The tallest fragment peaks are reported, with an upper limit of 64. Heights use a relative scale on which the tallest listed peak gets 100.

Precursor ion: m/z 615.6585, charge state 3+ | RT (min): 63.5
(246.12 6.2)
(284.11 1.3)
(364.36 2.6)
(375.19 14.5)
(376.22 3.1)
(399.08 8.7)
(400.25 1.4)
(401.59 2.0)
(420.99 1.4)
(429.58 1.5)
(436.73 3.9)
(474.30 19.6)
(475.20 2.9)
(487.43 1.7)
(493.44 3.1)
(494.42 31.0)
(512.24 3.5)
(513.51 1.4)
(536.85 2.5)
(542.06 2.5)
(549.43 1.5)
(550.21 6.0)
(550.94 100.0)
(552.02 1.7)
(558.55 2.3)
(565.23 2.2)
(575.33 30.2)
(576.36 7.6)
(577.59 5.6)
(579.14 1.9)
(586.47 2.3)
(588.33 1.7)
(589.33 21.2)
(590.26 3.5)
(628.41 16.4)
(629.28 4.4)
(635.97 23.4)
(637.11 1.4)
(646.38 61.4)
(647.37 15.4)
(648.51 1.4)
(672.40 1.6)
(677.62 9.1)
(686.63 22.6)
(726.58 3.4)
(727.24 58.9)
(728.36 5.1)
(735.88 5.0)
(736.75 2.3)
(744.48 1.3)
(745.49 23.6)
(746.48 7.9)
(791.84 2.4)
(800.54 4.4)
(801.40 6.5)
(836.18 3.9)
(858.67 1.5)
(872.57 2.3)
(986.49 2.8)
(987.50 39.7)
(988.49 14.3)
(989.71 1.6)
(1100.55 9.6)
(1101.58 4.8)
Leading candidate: (tmt)-DIMPDADLVATVEAR
Conf.: secure, 99%
Modifications: a TMT 6/10/11-plex tag on the N-terminus | Molecular formula: C76[13C]4H134N19[15N]O27S | Calculated monoisotopic mass: 1843.9553 Da | Mass error: -0.9 ppm | Bonds covered: 11 of 14 | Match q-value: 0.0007 | Measured neutral mass: 1843.954 Da | Residues whose order the peaks leave open: D1-M3, P4-D5
Peak labels:
mz,ion
550.94,b8++
646.38,y6+
727.24,b12-H2O++
987.50,b7+
494.42,b7++
575.33,y5+
745.49,y7+
635.97,b10++
686.63,b11++
589.33,b3+
474.30,y4+
628.41,y6-H2O+
647.37,y6+ iso1
375.19,y3+
988.49,b7+ iso1
1100.55,b8+
677.62,b11-H2O++
746.48,y7+ iso1
576.36,y5+ iso1
801.40,b5+
246.12,y2+
735.88,b12++
1101.58,b8+ iso1
800.54,b13++
629.28,y6-H2O+ iso1
836.18,b14++
590.26,b3+ iso1
376.22,y3+ iso1
475.20,y4+ iso1
364.36,y7-H2O++
872.57,b6+

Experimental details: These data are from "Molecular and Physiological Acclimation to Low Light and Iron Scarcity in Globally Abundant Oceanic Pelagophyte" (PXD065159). The sample was sourced from Pelagomonas calceolata. Conditions of this sample: strain: CCMP1756; material: cells; medium: Aquil synthetic seawater; mixed conditions: iron replete, deplete and resupply at high and low light, day and night, plus pooled reference; fraction: 3. Proteins were digested with trypsin. How were the spectra acquired? On LTQ Orbitrap Velos, using CID. MS2 resolution: low (0.5 m/z tolerance).